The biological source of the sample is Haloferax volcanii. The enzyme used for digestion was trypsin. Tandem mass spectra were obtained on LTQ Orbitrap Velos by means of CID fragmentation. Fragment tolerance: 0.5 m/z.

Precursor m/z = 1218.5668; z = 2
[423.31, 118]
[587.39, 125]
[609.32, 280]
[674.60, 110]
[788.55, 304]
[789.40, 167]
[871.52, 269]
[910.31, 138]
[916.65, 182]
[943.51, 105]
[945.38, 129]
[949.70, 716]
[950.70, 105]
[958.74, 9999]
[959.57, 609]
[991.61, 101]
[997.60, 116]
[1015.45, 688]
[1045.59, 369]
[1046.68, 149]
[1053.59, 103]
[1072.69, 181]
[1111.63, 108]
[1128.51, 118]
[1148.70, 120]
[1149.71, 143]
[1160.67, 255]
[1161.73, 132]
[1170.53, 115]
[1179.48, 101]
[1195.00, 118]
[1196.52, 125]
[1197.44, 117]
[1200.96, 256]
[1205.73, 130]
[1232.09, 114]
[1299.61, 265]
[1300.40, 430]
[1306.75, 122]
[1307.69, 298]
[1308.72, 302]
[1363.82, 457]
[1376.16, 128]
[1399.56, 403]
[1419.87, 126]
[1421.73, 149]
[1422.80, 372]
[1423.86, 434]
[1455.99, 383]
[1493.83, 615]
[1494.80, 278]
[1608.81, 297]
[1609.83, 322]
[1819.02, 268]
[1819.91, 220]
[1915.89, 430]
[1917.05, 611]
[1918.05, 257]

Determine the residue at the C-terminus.
R (arginine).

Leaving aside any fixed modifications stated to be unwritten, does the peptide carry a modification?
No, nothing to report.

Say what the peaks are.
y8 (788.55), y10 +EQ (1045.59), y11 +D (1160.67), y12 +F (1307.69), y13 +D (1422.80), y14 +A (1493.83), y15 +D (1608.81), y17 +PL (1819.02), y18 +P (1915.89), y18²⁺ (958.74), b8 (943.51), y18-H2O²⁺ (949.70), b10-H2O (1111.63), y8 13C (789.40), y10 13C (1046.68), y11 13C (1161.73), y12 13C (1308.72), y14 13C (1494.80), y15 13C (1609.83), y17 13C (1819.91), y18 13C (1917.05)

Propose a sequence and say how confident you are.
* EYDLPPLDADFDEQGGSAELVR 99%

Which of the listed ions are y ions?
y8, y10, y11, y12, y13, y14, y15, y17 and y18.

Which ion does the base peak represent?
The peak at m/z 958.74 is y18²⁺: the last 18 residues (PPLDADFDEQGGSAELVR), charge 2+.

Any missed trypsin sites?
No missed sites.